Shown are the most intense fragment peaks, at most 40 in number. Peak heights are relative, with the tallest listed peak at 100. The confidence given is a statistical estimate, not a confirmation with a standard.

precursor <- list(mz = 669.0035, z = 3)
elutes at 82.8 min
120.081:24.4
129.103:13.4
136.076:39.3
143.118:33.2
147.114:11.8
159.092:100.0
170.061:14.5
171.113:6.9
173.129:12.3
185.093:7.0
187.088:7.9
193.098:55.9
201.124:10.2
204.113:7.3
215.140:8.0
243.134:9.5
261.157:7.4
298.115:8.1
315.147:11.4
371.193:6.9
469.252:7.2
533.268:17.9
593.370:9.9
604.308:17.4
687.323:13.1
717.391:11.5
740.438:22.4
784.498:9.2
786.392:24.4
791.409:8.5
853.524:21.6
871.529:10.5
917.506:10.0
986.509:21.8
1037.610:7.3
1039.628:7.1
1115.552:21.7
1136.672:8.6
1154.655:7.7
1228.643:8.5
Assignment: GYWQELIESIVW[Dioxidation]AHNK
Posterior probability: 90%
Modified residues: dioxidation on W12 | Precursor mass error: +7.2 ppm | Explained intensity: 59% | Bonds covered: 8 of 15 | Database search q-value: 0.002 | Neutral mass: 2003.989 Da
Peak assignments: [(129.103, "y1-H2O"), (136.076, "immonium Y"), (147.114, "y1"), (159.092, "immonium W"), (173.129, "internal SI-CO"), (193.098, "a2"), (201.124, "internal SI"), (215.140, "internal EL-CO"), (243.134, "internal EL"), (261.157, "y2"), (315.147, "internal WQ"), (371.193, "internal QEL"), (469.252, "y4"), (687.323, "y5"), (786.392, "y6"), (791.409, "y13-NH3++"), (986.509, "y8"), (1115.552, "y9"), (1228.643, "y10")]

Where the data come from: Source species: Arabidopsis thaliana. Sample conditions: strain: Col-0; genotype: wild type; treatment: 15N metabolic labelling. Proteins were subjected to digestion with trypsin. MS/MS on Orbitrap Exploris 240, fragmentation by HCD.